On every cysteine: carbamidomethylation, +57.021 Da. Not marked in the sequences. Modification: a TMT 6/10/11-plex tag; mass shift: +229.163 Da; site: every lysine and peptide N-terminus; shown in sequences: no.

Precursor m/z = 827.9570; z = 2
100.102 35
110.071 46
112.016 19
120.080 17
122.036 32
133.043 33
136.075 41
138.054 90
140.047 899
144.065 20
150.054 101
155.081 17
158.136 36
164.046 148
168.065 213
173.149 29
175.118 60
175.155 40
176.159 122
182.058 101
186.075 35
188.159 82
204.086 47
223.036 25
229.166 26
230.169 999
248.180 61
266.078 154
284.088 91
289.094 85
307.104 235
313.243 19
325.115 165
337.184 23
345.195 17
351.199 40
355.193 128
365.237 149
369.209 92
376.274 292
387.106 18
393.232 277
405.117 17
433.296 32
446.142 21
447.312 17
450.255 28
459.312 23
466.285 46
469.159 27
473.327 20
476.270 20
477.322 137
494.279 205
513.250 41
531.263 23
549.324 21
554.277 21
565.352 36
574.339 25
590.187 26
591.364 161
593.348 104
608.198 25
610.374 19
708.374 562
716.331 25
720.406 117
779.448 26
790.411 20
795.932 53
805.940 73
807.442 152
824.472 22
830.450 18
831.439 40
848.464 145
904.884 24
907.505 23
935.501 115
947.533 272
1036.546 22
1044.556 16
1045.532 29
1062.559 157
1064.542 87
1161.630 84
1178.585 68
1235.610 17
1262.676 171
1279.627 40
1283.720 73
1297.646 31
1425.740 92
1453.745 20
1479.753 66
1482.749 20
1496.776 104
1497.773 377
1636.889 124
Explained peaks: 136.075 [imm Y] | 230.169 [tag ion] | 365.237 [a1] | 376.274 [y1] | 393.232 [b1] | 459.312 [y2-H2O] | 466.285 [a2] | 476.270 [b2-H2O] | 477.322 [y2] | 494.279 [b2] | 565.352 [a3] | 574.339 [y3-NH3] | 591.364 [y3] | 593.348 [b3] | 708.374 [b4] | 720.406 [y4] | 779.448 [a5] | 807.442 [b5] | 830.450 [y5-H2O] | 831.439 [y5-NH3] | 848.464 [y5] | 907.505 [a6] | 935.501 [b6] | 947.533 [y6] | 1036.546 [a7] | 1044.556 [y7-H2O] | 1045.532 [y7-NH3] | 1062.559 [y7] | 1064.542 [b7] | 1161.630 [y8] | 1178.585 [b8] | 1262.676 [y9] | 1279.627 [b9]
Candidate: YTVDVQENTK - secure
Modifications: only the fixed ones | Precursor mass error: +0.9 ppm | Matched intensity: 49% | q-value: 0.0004

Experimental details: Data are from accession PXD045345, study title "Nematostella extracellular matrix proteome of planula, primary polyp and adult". Organism(s): Nematostella vectensis. Sample conditions: material: decellularized mesoglea (extracellular matrix). The protein sample was treated with trypsin for digestion. The instrument used was Q Exactive.